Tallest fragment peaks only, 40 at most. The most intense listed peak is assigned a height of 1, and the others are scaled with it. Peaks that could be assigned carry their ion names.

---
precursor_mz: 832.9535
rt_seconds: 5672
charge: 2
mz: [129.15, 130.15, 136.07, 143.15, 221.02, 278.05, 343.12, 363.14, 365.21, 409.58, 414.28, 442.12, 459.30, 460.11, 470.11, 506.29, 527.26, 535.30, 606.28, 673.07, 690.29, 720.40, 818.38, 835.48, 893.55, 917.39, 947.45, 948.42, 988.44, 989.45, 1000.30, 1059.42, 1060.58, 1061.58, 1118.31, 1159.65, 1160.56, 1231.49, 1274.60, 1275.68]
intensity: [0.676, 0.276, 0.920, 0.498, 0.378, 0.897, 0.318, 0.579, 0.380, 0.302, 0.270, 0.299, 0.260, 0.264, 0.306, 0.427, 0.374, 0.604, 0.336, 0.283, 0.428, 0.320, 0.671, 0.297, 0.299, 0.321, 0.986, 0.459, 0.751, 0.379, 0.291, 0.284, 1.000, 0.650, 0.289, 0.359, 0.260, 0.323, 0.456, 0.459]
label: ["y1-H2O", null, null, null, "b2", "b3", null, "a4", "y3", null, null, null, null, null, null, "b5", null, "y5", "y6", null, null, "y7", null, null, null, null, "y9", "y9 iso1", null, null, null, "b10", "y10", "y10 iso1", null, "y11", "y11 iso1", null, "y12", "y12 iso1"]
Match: YGGIDVLINNAGIAFK
Conf.: secure, 99%
Modified residues: none
Molecular formula: C77H121N19O22
Precursor error: -0.5 ppm
Neutral mass: 1663.892 Da

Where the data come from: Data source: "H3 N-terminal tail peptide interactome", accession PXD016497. The sample material stems from Xenopus laevis. Digestion was done with trypsin. Fragmentation by HCD; spectra measured on Orbitrap Fusion. Low-resolution MS/MS; allow 0.5 m/z on fragment masses.